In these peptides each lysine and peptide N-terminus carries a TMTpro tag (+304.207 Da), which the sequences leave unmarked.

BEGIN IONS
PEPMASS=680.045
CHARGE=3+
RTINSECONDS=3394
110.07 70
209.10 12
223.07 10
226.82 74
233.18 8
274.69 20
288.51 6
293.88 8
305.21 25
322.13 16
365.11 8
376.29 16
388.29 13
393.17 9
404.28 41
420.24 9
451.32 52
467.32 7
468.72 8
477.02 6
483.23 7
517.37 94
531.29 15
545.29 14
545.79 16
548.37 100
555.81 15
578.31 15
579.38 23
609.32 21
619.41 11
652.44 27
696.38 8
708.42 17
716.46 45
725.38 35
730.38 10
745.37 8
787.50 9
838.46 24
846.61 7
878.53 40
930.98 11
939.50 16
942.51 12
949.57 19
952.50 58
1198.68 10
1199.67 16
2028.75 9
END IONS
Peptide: DGTFINHAGLEQK
Chance of being right: 0.99
Chemical formula: C78[13C]14H146N20[15N]4O27; Bond coverage: 11 of 12; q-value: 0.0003; From protein: NADH dehydrogenase I chain G (nuoG, Q6MIR8); Residues: 430-442; Protein's organism: Bdellovibrio bacteriovorus; Neutral mass: 2037.113 Da
What each peak is: imm(H) = 110.07 | b6+ = 952.50 | y1+ = 451.32 | y5+ = 878.53 | b4+ = 725.38 | whole tag = 305.21 | b5+ = 838.46 | y2+ = 579.38 | b9++ = 609.32 | y6+ = 949.57 | y3+ = 708.42 | b7++ M+1 = 545.79 | b3+ = 578.31 | b7++ = 545.29 | b11++ = 730.38 | b1+ = 420.24

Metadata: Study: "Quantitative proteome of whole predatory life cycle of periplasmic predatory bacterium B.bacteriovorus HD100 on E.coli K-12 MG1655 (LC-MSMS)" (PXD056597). Sample organism: Bdellovibrio bacteriovorus HD100. Experimental condition: strain: HD100 and K-12 MG1655; material: cell pellet; genotype: wild type; medium: Ca/HEPES buffer. The digestion used trypsin. Instrument of acquisition: Orbitrap Fusion Lumos.